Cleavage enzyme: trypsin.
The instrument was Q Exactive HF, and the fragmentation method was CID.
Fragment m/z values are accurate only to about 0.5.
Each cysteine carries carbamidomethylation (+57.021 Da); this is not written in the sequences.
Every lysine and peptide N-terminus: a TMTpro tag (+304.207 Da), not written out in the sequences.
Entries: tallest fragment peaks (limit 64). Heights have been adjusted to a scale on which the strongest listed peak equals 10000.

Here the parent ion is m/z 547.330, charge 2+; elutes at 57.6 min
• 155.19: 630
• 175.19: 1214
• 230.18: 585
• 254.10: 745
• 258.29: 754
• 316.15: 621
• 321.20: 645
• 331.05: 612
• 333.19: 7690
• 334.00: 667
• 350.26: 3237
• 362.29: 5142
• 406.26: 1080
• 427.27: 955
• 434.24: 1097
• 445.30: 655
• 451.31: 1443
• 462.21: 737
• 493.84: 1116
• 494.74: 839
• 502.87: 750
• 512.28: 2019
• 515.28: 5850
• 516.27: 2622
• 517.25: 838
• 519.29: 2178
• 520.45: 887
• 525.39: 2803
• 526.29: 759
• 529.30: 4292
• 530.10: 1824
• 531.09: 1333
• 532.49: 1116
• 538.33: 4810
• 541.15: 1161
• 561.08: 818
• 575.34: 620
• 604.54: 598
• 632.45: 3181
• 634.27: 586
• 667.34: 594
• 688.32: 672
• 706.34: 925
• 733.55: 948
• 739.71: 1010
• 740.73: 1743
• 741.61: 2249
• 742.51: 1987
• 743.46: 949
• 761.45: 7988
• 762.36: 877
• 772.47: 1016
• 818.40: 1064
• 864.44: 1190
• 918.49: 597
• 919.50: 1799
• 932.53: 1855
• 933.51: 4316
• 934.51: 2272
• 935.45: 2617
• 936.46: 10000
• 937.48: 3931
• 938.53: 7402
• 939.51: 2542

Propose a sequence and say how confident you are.
TIIEGTR
Probability: 99%

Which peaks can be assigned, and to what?
175.19 -> y1; 316.15 -> y3-NH3; 333.19 -> y3; 406.26 -> b1; 445.30 -> y4-NH3; 462.21 -> y4; 519.29 -> b2; 520.45 -> b2 isotope; 538.33 -> prec-H2O++; 575.34 -> y5; 604.54 -> a3; 632.45 -> b3; 688.32 -> y6; 761.45 -> b4; 762.36 -> b4 isotope; 818.40 -> b5; 919.50 -> b6

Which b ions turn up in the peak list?
b1, b2, b3, b4, b5 and b6.

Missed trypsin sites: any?
None.